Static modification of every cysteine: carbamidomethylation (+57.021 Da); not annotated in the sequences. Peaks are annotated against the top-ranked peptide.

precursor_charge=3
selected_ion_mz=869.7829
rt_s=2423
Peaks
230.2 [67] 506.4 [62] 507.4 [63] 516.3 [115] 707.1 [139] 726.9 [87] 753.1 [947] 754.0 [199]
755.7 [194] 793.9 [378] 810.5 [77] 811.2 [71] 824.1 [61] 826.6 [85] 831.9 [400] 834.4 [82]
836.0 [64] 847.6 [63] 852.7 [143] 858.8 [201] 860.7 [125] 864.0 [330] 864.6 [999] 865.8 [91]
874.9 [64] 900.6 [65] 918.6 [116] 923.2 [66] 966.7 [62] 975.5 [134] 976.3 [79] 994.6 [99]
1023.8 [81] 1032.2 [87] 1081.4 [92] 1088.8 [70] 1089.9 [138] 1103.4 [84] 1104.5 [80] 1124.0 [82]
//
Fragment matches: 516.3 = y4 | 506.4 = y8^2 | 753.1 = y13^2 | 810.5 = y14^2 +D | 874.9 = y15^2 +K | 975.5 = y17^2 +NS | 1032.2 = y18^2 +N | 755.7 = y20^3 +SN | 793.9 = y21^3 +N | 831.9 = y22^3 +N | 230.2 = b2 +DN | 1103.4 = b10 | 847.6 = b16^2 | 994.6 = y8-17 | 864.0 = p-18^3
Hits:
1. DNNSNNNSKDPALVIPLREPIMR [90%]
Modifications: none | Calculated mass: 2606.3235 Da | Precursor neutral mass: 2606.327 Da | Residues the ladder does not order: S4-N5, N7-S8, P11-I15, L17-E19, P20-R23

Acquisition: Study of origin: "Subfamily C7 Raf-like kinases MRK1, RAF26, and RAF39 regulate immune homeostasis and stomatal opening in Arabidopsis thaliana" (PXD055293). The analysed material came from Arabidopsis thaliana. Affinity proteomics to find proteins associated with the calcium-dependent protein kinase CPK28 in Arabidopsis. YFP-tagged CPK28 was immunoprecipitated from complementing transgenic lines and compared with control baits CPK5-YFP, NSL1-YFP and Lti6B-GFP across three independent experimental replicates. Anti-GFP microbead immunoprecipitation of tagged baits; SDS-PAGE fractionation, in-gel trypsin digestion after DTT reduction and chloroacetamide alkylation; Orbitrap Fusion data-dependent acquisition with parallel CID and HCD fragmentation. Experimental condition: extract: anti-GFP immunoprecipitation. Protease used: trypsin. The data come from Orbitrap Fusion. Low-resolution MS/MS; allow 0.5 m/z on fragment masses.